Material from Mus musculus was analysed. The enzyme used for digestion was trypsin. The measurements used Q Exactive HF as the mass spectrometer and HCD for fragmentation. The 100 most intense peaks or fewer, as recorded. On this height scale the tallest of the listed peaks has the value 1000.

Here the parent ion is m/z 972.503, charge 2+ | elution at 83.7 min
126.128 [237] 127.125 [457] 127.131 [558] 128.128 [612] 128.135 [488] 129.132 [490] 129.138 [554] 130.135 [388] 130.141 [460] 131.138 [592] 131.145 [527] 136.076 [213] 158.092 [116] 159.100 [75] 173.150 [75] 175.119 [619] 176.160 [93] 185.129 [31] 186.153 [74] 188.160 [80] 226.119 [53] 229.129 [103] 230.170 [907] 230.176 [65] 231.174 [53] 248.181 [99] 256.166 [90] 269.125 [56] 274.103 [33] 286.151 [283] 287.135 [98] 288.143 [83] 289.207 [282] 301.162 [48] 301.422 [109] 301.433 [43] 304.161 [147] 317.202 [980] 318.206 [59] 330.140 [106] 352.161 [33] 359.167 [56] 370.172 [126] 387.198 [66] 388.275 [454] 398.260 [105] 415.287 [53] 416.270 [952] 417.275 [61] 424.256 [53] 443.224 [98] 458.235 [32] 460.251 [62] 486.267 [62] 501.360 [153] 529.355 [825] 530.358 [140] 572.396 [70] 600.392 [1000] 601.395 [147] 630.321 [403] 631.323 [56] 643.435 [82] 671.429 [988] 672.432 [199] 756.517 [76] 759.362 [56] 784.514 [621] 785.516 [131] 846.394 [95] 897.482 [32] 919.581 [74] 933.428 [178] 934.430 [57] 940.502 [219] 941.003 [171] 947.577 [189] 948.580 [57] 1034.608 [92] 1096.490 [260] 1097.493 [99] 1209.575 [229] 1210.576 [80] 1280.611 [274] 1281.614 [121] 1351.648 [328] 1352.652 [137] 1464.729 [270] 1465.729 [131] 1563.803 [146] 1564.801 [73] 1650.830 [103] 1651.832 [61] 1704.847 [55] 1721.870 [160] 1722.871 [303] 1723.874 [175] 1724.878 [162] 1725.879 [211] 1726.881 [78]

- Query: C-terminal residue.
  Arginine, R.

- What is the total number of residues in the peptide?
  16 residues in total.

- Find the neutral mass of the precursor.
  That works out to 1942.991 Da: (m/z − 1.00728) × 2.

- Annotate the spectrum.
  - y1 +R, 175.119
- y2 +E, 304.161
- b1 +(+229.16)-S, 317.202
- b2 +V, 416.270
- b3 +L, 529.355
- b4 +A, 600.392
- b5 +A, 671.429
- b6 +L, 784.514
- b7 +Y, 947.577
- b8 +S, 1034.608
- y1-NH3, 158.092
- y2-H2O, 286.151
- y2-NH3, 287.135
- y3-CH4SO, 387.198
- y4-CH4SO, 486.267
- y6-CH4SO, 630.321
- y7-CH4SO, 759.362
- y8-CH4SO, 846.394
- y9-CH4SO, 933.428
- y10-CH4SO, 1096.490
- y11-CH4SO, 1209.575
- y12-CH4SO, 1280.611
- y13-CH4SO, 1351.648
- y14-CH4SO, 1464.729
- y15-CH4SO, 1563.803
- b2-H2O, 398.260
- a1, 289.207
- a2, 388.275
- a3, 501.360
- a4, 572.396
- a5, 643.435
- a6, 756.517
- a7, 919.581
- precursor-CH4SO++, 940.502
- internal LA, 185.129
- internal LAA, 256.166
- internal SEG, 274.103
- Y immonium, 136.076
- tag ion, 230.170
- reporter ion, 126.128
- reporter ion, 127.125
- reporter ion, 127.131
- reporter ion, 128.128
- reporter ion, 128.135
- reporter ion, 129.132
- reporter ion, 129.138
- reporter ion, 130.135
- reporter ion, 130.141
- reporter ion, 131.138
- reporter ion, 131.145
- tag ion M+1, 231.174
- b1 M+1, 318.206
- b2 M+1, 417.275
- b3 M+1, 530.358
- b4 M+1, 601.395
- y6-CH4SO M+1, 631.323
- b5 M+1, 672.432
- b6 M+1, 785.516
- y9-CH4SO M+1, 934.430
- precursor-CH4SO++ M+1, 941.003
- b7 M+1, 948.580
- y10-CH4SO M+1, 1097.493
- y11-CH4SO M+1, 1210.576
- y12-CH4SO M+1, 1281.614
- y13-CH4SO M+1, 1352.652
- y14-CH4SO M+1, 1465.729
- y15-CH4SO M+1, 1564.801

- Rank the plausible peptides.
  (+229.16)-SVLAALYSSEGSVM(+15.99)ER
Match confidence: near certain